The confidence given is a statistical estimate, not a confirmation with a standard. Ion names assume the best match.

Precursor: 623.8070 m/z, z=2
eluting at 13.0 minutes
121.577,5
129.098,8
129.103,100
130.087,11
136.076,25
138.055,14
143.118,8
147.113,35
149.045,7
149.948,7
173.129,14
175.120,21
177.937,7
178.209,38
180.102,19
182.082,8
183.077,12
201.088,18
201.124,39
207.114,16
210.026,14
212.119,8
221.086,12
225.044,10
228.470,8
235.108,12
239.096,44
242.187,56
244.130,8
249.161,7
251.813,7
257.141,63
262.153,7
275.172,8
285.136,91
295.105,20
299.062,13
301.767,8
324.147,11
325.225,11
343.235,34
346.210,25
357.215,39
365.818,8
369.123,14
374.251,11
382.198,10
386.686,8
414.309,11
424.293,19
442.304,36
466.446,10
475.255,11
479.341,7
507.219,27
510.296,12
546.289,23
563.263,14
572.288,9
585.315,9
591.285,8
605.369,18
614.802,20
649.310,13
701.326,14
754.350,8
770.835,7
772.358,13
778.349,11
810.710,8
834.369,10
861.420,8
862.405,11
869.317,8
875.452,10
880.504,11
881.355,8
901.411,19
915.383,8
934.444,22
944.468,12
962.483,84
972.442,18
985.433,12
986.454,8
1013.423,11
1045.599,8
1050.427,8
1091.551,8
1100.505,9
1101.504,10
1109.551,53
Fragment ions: y1 (147.113) | y2 (275.172) | y3 (346.210) | y4 (475.255) | y5 (546.289) | y8 (875.452) | y9 (962.483) | y10 (1109.551) | b2 (285.136) | b5 (572.288) | b6 (701.326) | b7 (772.358) | b7^2 (386.686) | b8 (901.411) | b9 (972.442) | b10 (1100.505) | y1-H2O (129.103) | y1-NH3 (130.087) | y9-H2O (944.468) | y10-H2O (1091.551) | b7-H2O (754.350) | a2 (257.141) | p-H2O^2 (614.802) | b10 13C (1101.504)
Assignment: HFSSLEAEAQK
Confidence in the match: 99%
Modifications: none
Theoretical neutral mass: 1245.5990 Da
Precursor mass error: +0.4 ppm
Explained intensity: 40%
Backbone bonds with an ion: 9 of 10
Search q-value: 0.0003
Source protein: Centrosomal protein of 164 kDa (CEP164, Q9UPV0)
Location: 1028-1038
Neutral mass: 1245.599 Da
Residues the ladder does not order: S4-L5

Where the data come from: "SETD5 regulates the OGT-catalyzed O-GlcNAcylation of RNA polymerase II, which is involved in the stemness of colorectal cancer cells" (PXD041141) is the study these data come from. Sample species: Homo sapiens. Conditions of this sample: material: cells; genotype: overexpression of Flag-tagged SETD5 and OGT; treatment: Thiamet-G (OGA inhibitor); extract: anti-FLAG immunoprecipitation, SETD5 gel band in-gel tryptic digest. Digestion was done with trypsin. Acquisition details: instrument Orbitrap Fusion Lumos, fragmentation HCD.